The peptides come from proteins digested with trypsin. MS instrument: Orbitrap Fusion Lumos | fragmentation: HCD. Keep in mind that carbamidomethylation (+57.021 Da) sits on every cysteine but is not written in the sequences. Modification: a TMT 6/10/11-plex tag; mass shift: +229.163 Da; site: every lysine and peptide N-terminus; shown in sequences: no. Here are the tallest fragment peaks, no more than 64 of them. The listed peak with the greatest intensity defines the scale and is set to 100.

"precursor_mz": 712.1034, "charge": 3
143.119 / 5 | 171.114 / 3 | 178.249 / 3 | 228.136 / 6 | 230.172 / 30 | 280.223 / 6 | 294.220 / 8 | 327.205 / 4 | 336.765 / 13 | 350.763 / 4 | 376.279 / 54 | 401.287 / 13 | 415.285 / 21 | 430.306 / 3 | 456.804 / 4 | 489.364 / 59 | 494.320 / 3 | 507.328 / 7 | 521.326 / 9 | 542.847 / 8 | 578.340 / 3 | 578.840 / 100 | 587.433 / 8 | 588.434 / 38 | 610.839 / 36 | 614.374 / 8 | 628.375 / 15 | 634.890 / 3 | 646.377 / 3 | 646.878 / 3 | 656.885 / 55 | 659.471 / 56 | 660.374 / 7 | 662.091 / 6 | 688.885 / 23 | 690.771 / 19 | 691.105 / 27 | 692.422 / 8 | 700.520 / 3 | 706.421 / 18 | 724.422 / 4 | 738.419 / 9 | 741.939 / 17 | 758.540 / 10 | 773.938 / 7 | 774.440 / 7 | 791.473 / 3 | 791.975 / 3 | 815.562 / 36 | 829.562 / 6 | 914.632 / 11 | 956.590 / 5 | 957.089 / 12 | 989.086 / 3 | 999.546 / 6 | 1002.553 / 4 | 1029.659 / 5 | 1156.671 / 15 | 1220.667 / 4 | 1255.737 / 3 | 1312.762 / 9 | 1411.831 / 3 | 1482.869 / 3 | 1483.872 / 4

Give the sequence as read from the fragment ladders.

At charge 3+, a precursor m/z of 712.1034 gives a neutral mass of 2133.288 Da.

y series, C-terminal residue first, counted from water plus a proton (19.018):
y1 376.279: +357.261 = K(+229.16)
y2 489.364: +113.085 = L/I
y3 588.434: +99.070 = V
y4 659.471: +71.037 = A
y5 758.540: +99.069 = V
y6 815.562: +57.022 = G
y7 914.632: +99.070 = V
y8 1029.659: +115.027 = D
MH+ exceeds the last y ion by 1104.64, corresponding to a gap, left open

From the N-terminus, the b series, with one proton (1.007) as its origin:
b1 587.433: +586.426 = K(+229.16) with the terminal +229.16
b2 700.520: +113.087 = L/I
b3 829.562: +129.042 = E
b? 1220.667: +391.105 = a gap, left open

Across the two ladders, b 829.562 to the complement of y 1029.659: 276.08 = a gap that may be E + M(+15.99) (this step gives no order)

Combined: KLE[gap 276.08]DVGVAVLK. These steps give only the mass of each gap. L is written for L/I.

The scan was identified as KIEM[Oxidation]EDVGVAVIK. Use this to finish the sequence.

276.08 Da is M[Oxidation]E, whose residues add up to 276.078.
The whole peptide comes to 2133.269 Da, against 2133.288 measured.

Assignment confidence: 99%
Peak assignments: {"489.364": "y2", "659.471": "y4", "376.279": "y1", "588.434": "y3", "610.839": "b6 2+", "815.562": "y6", "230.172": "whole tag", "691.105": "p-CH4SO 3+ isotope", "688.885": "b8 2+", "415.285": "b3 2+", "690.771": "p-CH4SO 3+", "706.421": "p-NH3 3+", "1156.671": "b6-CH4SO", "914.632": "y7", "758.540": "y5", "1312.762": "b8-CH4SO", "738.419": "b9 2+", "294.220": "b1 2+", "587.433": "b1", "774.440": "y12 2+", "660.374": "b7 2+", "773.938": "b10 2+", "829.562": "b3", "228.136": "int(GVA)", "1029.659": "y8", "143.119": "int(VA-CO)", "1483.872": "y12-CH4SO", "350.763": "b2 2+", "1220.667": "b6", "327.205": "int(VGVA)", "700.520": "b2", "171.114": "int(VA)", "1411.831": "b9-CH4SO", "1255.737": "b7-CH4SO", "1482.869": "b10-CH4SO"}